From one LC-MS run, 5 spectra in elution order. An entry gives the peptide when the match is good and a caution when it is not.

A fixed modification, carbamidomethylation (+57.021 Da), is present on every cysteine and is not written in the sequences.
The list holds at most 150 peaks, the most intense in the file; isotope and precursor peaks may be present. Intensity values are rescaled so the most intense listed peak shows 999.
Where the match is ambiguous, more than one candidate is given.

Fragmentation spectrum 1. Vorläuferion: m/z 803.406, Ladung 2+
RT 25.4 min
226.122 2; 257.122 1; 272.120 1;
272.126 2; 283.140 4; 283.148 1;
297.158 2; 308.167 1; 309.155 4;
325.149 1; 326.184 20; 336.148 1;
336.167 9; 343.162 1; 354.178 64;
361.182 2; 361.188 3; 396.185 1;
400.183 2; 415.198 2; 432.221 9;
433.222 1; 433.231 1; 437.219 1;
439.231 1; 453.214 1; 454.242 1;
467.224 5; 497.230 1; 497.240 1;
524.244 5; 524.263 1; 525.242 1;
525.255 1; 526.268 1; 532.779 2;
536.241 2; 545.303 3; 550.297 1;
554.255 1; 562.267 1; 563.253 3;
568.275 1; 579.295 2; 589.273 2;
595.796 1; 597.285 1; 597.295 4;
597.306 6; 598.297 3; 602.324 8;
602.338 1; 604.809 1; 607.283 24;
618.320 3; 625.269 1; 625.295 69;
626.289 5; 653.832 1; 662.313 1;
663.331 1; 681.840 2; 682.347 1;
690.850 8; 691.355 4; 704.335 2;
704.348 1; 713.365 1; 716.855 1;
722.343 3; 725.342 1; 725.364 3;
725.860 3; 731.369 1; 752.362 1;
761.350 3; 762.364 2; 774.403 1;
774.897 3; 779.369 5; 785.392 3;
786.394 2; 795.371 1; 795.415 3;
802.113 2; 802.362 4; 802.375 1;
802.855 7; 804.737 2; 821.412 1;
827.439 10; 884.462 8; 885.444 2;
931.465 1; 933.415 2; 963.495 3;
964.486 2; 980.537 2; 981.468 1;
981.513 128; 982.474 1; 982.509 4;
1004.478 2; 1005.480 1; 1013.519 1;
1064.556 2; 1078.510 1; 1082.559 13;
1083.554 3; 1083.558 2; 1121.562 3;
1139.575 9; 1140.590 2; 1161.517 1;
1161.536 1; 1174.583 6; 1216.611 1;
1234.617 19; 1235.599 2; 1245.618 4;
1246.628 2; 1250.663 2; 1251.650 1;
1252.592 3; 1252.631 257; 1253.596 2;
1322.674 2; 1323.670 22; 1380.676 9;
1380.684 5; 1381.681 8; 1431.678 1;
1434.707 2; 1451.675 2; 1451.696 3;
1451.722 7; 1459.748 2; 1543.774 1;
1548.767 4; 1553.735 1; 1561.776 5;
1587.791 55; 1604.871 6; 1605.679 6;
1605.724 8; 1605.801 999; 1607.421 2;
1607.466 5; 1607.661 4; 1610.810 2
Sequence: no reliable match

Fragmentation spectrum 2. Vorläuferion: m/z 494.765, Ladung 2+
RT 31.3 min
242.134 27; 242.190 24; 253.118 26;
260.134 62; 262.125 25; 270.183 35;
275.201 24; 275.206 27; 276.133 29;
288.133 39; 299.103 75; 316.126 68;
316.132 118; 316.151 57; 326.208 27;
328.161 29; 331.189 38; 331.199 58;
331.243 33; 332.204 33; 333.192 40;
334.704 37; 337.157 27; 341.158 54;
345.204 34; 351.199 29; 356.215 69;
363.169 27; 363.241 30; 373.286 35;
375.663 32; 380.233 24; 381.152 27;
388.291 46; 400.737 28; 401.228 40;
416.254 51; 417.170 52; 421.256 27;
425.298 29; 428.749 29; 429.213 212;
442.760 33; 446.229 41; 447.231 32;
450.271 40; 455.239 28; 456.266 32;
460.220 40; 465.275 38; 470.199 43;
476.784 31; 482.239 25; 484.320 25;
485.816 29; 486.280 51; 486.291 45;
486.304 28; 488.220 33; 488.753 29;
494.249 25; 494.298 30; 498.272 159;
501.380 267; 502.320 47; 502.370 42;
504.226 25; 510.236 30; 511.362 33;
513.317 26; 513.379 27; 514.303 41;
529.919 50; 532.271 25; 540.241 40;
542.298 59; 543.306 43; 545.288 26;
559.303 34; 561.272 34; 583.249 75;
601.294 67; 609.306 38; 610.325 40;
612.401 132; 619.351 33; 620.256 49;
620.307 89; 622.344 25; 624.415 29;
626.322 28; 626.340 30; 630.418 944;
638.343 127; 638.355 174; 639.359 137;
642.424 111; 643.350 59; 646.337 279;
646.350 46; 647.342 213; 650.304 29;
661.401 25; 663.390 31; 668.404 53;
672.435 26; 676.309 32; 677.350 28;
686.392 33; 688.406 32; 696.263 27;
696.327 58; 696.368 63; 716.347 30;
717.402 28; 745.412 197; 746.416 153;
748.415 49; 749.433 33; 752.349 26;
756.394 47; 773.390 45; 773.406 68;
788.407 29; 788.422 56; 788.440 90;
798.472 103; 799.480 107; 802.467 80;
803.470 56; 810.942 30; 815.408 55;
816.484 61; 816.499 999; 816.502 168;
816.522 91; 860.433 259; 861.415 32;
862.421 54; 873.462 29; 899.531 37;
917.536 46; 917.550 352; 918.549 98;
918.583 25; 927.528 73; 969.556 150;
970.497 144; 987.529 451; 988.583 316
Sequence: KSFQFFGK (likely, 75%)
Fragment assignments: y3+ (351.20), y4+ (498.27), y5+ (626.34), y6+ (773.39), y7+ (860.43), b5+ (638.34), y3-H2O+ (333.19), y5-NH3+ (609.31), b5-H2O+ (620.31)
Probably co-isolated: ATWELLKK, 2+, precursor 494.79. Ions: y2+ (275.21), y3+ (388.29), y4+ (501.38), y5+ (630.42), y6+ (816.50), y7+ (917.55)

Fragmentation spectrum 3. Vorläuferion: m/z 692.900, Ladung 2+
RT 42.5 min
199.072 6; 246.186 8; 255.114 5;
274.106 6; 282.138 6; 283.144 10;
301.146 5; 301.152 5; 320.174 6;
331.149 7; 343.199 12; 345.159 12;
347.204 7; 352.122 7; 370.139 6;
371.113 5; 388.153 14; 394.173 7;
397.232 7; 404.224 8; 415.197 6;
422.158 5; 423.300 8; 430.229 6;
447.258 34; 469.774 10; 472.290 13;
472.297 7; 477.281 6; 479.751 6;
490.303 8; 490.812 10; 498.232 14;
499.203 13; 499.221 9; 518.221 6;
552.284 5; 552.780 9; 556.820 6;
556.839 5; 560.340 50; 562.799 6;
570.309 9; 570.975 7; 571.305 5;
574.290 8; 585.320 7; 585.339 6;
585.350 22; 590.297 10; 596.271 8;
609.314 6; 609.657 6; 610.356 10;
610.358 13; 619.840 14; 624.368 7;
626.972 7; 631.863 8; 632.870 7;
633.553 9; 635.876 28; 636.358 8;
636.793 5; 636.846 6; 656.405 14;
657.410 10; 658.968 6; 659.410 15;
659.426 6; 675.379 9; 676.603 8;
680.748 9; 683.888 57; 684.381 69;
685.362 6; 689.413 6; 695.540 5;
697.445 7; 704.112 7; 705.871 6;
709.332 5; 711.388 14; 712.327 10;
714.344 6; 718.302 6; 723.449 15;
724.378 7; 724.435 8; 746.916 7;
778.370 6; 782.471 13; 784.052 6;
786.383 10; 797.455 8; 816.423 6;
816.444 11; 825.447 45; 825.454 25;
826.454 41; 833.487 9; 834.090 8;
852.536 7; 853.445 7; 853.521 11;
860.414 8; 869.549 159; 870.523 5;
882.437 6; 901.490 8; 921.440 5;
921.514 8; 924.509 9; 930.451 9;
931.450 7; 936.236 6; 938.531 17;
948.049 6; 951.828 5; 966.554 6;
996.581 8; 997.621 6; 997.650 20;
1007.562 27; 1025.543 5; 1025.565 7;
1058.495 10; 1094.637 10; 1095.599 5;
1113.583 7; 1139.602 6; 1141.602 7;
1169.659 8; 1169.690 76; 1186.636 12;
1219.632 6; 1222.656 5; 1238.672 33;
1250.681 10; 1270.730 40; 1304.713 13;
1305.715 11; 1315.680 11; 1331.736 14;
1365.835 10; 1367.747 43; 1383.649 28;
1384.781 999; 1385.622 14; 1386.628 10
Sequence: none found

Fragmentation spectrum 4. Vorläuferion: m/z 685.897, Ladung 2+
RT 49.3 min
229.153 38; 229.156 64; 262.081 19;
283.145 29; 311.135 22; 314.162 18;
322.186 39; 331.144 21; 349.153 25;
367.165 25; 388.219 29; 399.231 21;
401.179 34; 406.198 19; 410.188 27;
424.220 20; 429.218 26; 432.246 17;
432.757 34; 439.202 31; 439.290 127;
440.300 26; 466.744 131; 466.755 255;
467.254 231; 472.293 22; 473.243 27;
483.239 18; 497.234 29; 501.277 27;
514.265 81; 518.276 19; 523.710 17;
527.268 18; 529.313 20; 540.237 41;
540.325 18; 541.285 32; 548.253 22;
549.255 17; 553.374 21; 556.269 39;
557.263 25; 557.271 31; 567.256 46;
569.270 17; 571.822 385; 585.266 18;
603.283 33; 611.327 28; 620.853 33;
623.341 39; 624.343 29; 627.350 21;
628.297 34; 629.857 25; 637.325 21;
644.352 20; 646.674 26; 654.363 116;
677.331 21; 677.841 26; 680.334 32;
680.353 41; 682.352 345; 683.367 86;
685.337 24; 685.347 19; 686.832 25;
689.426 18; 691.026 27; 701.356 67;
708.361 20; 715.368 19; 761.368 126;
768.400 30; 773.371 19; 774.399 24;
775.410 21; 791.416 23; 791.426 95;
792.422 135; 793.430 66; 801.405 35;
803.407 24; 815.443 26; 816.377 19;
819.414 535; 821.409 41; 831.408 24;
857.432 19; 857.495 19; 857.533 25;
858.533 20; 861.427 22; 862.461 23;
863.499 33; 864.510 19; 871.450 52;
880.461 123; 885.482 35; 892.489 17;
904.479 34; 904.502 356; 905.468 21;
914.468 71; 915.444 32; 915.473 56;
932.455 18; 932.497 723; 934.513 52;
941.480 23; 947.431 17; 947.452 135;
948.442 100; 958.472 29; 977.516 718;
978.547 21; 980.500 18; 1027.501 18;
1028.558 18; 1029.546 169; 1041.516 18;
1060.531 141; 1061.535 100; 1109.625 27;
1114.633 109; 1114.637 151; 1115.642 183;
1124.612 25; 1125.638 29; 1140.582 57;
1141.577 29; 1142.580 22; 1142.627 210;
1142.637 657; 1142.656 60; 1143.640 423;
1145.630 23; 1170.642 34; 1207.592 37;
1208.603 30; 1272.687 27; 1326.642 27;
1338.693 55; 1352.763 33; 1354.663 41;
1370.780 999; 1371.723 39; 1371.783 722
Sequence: no peptide assigned
A peptide near this m/z would explain some peaks: YFLWNELEEK, 2+, precursor 685.84. Ions: b3+ (424.22), y6+ (761.37), y7+ (947.45), y8+ (1060.53), y9+ (1207.59)

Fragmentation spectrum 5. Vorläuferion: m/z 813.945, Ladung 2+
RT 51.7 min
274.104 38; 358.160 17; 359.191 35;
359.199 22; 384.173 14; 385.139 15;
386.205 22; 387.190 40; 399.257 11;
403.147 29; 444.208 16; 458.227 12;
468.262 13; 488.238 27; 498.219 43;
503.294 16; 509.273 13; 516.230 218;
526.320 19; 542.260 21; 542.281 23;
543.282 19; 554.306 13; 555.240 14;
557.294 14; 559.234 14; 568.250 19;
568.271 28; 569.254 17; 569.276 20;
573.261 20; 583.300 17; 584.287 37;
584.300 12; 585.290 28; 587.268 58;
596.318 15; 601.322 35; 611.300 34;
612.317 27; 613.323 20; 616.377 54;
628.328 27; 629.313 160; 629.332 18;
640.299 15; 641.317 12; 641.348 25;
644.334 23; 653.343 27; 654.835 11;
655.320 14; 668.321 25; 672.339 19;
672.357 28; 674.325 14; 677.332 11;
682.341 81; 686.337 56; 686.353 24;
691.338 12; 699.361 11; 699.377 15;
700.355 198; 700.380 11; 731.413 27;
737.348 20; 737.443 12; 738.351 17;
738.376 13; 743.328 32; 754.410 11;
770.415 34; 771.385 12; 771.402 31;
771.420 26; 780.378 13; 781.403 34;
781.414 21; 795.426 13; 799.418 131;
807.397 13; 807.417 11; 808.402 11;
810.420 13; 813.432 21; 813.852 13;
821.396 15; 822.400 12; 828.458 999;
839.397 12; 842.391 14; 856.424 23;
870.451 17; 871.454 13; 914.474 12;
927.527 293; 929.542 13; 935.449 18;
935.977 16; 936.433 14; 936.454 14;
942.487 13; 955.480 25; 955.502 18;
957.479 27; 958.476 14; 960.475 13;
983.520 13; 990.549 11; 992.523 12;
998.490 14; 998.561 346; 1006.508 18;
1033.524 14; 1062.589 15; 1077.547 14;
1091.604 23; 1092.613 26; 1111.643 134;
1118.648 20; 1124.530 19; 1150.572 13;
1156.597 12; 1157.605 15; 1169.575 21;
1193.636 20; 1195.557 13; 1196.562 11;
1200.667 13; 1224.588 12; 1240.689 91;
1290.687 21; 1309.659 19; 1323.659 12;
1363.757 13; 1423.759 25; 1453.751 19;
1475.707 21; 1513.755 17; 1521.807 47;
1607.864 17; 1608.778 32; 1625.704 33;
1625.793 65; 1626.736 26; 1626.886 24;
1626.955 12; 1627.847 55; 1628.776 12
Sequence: no confident match
A peptide near this m/z would explain some peaks: SANIEIAVPDISLAGR, 2+, precursor 813.45. Ions: b4+ (386.21), y5+ (503.29), y6+ (616.38), b6+ (628.33), y8+ (828.46), y9+ (927.53), y10+ (998.56), y11+ (1111.64), y12+ (1240.69)

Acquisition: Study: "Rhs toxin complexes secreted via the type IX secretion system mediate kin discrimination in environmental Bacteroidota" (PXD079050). Sample species: Chryseobacterium nematophagum. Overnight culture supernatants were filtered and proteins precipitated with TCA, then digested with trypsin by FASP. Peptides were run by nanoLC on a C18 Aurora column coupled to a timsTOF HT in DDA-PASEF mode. The peptides result from digestion with trypsin. Source instrument: timsTOF HT.